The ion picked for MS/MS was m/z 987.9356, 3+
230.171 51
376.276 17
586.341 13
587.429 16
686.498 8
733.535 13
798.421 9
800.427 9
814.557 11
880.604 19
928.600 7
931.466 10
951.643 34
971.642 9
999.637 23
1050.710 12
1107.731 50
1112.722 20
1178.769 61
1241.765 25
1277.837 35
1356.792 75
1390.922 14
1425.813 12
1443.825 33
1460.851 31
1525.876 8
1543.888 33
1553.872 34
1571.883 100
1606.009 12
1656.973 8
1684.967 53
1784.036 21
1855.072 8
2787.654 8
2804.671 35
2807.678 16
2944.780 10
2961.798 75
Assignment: [TMT6plex]-K[TMT6plex]VQGGALEDSQLVAGVAFK[TMT6plex]K[TMT6plex] - 99%
Monoisotopic mass: 2960.7834 Da; Mass error: +0.5 ppm; Source protein: T-complex protein 1 subunit eta (CCT7, Q99832); Position in protein: 199-218; Organism: Homo sapiens; Measured neutral mass: 2960.785 Da; Stretches of unproven order: none
Identified fragments: y1 +K[TMT6plex] 376.28, y2 +K[TMT6plex] 733.54, y3 +F 880.60, y4 +A 951.64, y5 +V 1050.71, y6 +G 1107.73, y7 +A 1178.77, y8 +V 1277.84, y9 +L 1390.92, y11 +SQ 1606.01, b1 +[TMT6plex]-K[TMT6plex] 587.43, b2 +V 686.50, b3 +Q 814.56, b5 +GG 928.60, b6 +A 999.64, b7 +L 1112.72, b8 +E 1241.77, b9 +D 1356.79, b10 +S 1443.83, b11 +Q 1571.88, b12 +L 1684.97, b13 +V 1784.04, b14 +A 1855.07, b10-18 1425.81, b11-18 1553.87, a6 971.64, a11 1543.89, a12 1656.97, precursor 2961.80, cleaved tag 230.17

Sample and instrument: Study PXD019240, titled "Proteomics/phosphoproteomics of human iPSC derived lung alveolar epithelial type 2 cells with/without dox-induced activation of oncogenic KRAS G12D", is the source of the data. Sample from Homo sapiens. Conditions of this sample: strain: iPSC line with NKX2-1 GFP and SFTPC tdTomato reporters; material: iPSC-derived alveolar epithelial type 2 cells; genotype: doxycycline-inducible KRAS G12D in AAVS1; extract: whole proteome; tmt mix: doxycycline vs vehicle. Proteins were proteolysed with trypsin. The data come from Q Exactive HF-X. Processing: isotope clusters collapsed and converted to charge 1; other peaks left as measured.